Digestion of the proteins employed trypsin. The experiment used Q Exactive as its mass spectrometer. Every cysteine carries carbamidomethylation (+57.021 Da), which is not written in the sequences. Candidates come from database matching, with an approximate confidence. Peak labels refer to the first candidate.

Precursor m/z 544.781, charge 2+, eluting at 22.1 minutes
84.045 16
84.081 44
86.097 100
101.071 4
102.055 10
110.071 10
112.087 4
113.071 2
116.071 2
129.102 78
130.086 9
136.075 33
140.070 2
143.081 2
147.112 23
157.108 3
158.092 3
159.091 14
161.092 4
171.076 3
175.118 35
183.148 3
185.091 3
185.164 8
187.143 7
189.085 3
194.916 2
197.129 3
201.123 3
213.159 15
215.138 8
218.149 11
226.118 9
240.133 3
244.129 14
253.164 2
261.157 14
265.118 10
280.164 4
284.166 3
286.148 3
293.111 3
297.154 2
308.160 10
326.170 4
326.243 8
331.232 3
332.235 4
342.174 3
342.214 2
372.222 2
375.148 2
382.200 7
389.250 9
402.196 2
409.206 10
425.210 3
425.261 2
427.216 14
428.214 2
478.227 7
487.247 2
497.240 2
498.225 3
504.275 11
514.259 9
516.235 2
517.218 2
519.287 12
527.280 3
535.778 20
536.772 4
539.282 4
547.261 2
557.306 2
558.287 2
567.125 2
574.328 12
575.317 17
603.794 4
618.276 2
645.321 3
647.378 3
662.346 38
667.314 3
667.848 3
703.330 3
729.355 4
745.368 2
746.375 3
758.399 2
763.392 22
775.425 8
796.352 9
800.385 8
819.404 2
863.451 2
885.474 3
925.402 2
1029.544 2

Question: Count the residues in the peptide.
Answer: 10 residues.

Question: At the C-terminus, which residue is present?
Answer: Lysine, i.e. K.

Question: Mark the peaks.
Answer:
mz,ion
147.11,y1+
261.16,y2+
389.25,y3+
504.28,y4+
575.32,y5+
662.35,y6+
763.39,y7+
382.20,y7++
326.17,b3+
427.22,b4+
129.10,y1-H2O+
130.09,y1-NH3+
244.13,y2-NH3+
372.22,y3-NH3+
487.25,y4-NH3+
557.31,y5-H2O+
558.29,y5-NH3+
645.32,y6-NH3+
746.38,y7-NH3+
308.16,b3-H2O+
409.21,b4-H2O+
84.05,a1+
185.09,a2+
535.78,parent-H2O++
161.09,internal TS-CO
171.08,internal TS-H2O
187.14,internal TL-CO
189.09,internal TS
197.13,internal TL-H2O
215.14,internal TL
375.15,internal TSAD
402.20,internal SADK
84.08,immonium K-NH3
86.10,immonium L/I
101.07,immonium Q

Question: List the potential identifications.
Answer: [Gln->pyro-Glu]-QTLTSADKNK [very high]

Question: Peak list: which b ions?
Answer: b3 and b4.